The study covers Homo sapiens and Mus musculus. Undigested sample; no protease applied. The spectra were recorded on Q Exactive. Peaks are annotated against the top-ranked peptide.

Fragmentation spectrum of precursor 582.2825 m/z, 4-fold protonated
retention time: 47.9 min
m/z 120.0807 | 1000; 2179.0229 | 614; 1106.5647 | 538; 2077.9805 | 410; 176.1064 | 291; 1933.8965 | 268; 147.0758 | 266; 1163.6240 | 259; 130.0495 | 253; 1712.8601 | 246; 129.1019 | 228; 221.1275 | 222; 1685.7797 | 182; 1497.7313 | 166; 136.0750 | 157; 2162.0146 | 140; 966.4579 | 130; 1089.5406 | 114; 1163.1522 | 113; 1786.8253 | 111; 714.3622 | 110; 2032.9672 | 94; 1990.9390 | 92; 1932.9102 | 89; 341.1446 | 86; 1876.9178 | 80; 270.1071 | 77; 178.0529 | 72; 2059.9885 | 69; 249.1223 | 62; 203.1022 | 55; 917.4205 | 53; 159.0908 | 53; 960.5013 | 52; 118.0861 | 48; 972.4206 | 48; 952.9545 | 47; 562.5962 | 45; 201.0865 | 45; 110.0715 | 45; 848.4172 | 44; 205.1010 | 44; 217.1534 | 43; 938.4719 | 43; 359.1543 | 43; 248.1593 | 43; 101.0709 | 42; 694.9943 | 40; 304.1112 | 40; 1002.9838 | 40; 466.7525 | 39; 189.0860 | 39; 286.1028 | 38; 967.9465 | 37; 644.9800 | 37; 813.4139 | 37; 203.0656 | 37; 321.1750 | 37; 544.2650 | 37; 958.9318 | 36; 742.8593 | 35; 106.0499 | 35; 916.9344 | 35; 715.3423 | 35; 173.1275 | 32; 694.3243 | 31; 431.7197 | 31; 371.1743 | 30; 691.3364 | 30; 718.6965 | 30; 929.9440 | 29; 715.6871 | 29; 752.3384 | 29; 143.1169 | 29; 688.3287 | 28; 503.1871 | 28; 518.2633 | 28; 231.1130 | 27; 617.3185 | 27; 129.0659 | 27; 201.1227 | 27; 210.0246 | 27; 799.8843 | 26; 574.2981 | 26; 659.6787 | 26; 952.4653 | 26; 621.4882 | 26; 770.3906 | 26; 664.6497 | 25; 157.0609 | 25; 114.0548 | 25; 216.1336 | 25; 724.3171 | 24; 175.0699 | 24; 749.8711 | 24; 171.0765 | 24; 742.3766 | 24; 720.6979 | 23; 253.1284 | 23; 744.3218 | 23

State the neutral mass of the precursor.
Computed: 2325.101 Da. Method: (m/z − 1.00728) × 4.

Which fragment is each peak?
imm Q 101.0709
imm F 120.0807
y1-H2O 129.0659
y1-NH3 130.0495
imm Y 136.0750
y1 147.0758
TS-H2O internal 171.0765
SD-CO internal 175.0699
TS internal 189.0860
SD internal 203.0656
SK internal 216.1336
a2 221.1275
b2-H2O 231.1130
b2 249.1223
TSD-H2O internal 286.1028
TSD internal 304.1112
b17(3+) 694.3243
y13(2+) 813.4139
y14-NH3(2+) 848.4172
y15-NH3(2+) 929.9440
y15(2+) 938.4719
b16-NH3(2+) 958.9318
y9-NH3 1089.5406
y9 1106.5647
y12 1497.7313
y14 1712.8601
b16 1933.8965
y16 1990.9390
y17-H2O 2059.9885
y17 2077.9805
b18-H2O 2162.0146
y18 2179.0229

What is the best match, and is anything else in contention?
FTSDYSKYLDSRRAQDFVQ
Chance of being right: 99%

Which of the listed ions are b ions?
b2, b16 and b17.

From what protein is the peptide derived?
Pro-glucagon (GCG, P01275, Homo sapiens), residues 58 to 76 (not unique: other genes encoding it, 1).

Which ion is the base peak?
The peak at m/z 120.0807 comes from imm F, that is, the immonium ion of phenylalanine.

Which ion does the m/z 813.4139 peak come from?
The signal at m/z 813.4139 is annotated y13(2+): the last 13 residues (KYLDSRRAQDFVQ), charge 2+.